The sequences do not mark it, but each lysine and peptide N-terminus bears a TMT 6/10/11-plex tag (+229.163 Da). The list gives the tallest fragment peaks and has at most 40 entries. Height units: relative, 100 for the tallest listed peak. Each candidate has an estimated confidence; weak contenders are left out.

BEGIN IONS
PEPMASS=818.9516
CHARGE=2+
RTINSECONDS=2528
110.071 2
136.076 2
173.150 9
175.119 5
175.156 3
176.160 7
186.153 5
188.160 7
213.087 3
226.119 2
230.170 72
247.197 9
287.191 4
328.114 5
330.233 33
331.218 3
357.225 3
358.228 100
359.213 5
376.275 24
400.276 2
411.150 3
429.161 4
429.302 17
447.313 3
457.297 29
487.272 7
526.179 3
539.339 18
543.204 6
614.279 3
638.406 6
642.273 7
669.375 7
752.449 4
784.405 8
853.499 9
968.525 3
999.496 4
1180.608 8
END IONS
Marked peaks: 376.28 [y1 +K]; 539.34 [y2 +Y]; 638.41 [y3 +V]; 752.45 [y4 +N]; 853.50 [y5 +T]; 968.53 [y6 +D]; 1180.61 [y8 +PD]; 358.23 [b1 +Q]; 457.30 [b2 +V]; 669.38 [b4 +PD]; 784.41 [b5 +D]; 999.50 [b7 +TN]; 330.23 [a1]; 429.30 [a2]; 213.09 [PD internal]; 328.11 [PDD internal]; 429.16 [PDDT internal]; 543.20 [PDDTN internal]; 642.27 [PDDTNV internal]; 136.08 [imm(Y)]; 230.17 [cleaved tag]
Match: QVPDDTNVYK (prob. 99%)
Chemical formula: C67[13C]8H119N15[15N]2O23; Theoretical neutral mass: 1635.8874 Da; Explained intensity: 81%; Cleavages seen: 8 of 9; Source protein: Prefoldin subunit 1 (KIW84_044848, A0A9D4XLA0); Organism: Pisum sativum; Order not shown by the fragments: P3-D4

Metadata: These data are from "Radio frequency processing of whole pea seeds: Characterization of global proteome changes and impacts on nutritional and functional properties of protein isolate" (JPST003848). The specimen is from Lathyrus oleraceus subsp. oleraceus. Recorded for this sample: material: seed protein isolate. The digest was prepared with trypsin. The fragmentation method was HCD, and the measurements were made on Q Exactive.